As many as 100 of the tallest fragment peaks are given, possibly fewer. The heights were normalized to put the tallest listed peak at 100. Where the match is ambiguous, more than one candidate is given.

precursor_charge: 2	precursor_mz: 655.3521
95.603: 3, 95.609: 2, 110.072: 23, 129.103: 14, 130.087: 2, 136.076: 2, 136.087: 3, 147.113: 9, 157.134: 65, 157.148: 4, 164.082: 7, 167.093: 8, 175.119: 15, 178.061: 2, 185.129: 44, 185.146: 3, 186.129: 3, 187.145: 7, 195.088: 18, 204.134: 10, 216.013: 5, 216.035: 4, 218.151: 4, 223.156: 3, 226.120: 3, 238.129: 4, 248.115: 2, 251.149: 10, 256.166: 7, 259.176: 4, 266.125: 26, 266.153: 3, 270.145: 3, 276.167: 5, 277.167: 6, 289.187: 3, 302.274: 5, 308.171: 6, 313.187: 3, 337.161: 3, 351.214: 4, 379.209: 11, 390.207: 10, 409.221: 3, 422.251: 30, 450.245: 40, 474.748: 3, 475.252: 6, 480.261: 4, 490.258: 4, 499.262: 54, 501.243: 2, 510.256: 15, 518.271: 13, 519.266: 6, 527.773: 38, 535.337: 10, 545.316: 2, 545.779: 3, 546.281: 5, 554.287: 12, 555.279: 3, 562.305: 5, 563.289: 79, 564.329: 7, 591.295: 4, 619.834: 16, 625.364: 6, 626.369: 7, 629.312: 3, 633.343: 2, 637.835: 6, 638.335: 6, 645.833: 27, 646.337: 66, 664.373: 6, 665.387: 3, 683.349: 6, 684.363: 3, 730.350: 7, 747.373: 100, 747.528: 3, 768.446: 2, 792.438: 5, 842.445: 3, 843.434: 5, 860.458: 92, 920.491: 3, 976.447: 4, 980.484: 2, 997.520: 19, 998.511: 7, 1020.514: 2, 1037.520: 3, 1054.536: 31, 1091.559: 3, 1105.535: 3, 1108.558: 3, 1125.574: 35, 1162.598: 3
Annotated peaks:
- 175.119: y1
- 276.167: y2
- 390.207: y3
- 518.271: y4
- 747.373: y6
- 860.458: y7
- 997.520: y8
- 499.262: y8++
- 1054.536: y9
- 527.773: y9++
- 1125.574: y10
- 563.289: y10++
- 619.834: y11++
- 185.129: b2
- 256.166: b3
- 313.187: b4
- 450.245: b5
- 664.373: b7
- 792.438: b8
- 920.491: b9
- 501.243: y4-NH3
- 730.350: y6-NH3
- 842.445: y7-H2O
- 843.434: y7-NH3
- 980.484: y8-NH3
- 490.258: y8-H2O++
- 1037.520: y9-NH3
- 519.266: y9-NH3++
- 1108.558: y10-NH3
- 554.287: y10-H2O++
- 545.316: b6-H2O
- 157.134: a2
- 422.251: a5
- 167.093: internal GH-CO
- 195.088: internal GH
- 223.156: internal HL-CO
- 251.149: internal HL
- 266.125: internal AGH
- 308.171: internal GHL
- 379.209: internal IAGH
- 409.221: internal GHLT
- 110.072: imm H
Top hit: AIAGHLTQQNTR
Probability: 0.99
Chemical formula: C54H92N20O18
Precursor mass error: -0.2 ppm
Explained intensity: 71%
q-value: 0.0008
Measured neutral mass: 1308.690 Da
Cleavage: one end was not made by the enzyme
Residues the ladder does not order: none

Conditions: The sample was prepared from Ectocarpus siliculosus. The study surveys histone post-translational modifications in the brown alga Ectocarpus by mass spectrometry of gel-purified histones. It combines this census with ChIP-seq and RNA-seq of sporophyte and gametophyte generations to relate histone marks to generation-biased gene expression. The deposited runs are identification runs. Recorded for this sample: strain: Ec32; material: histones from isolated nuclei; extract: acid-extracted histones, SDS-PAGE gel band, protease digest. Proteins were proteolysed with trypsin. How were the spectra acquired? On Q Exactive HF-X, using HCD.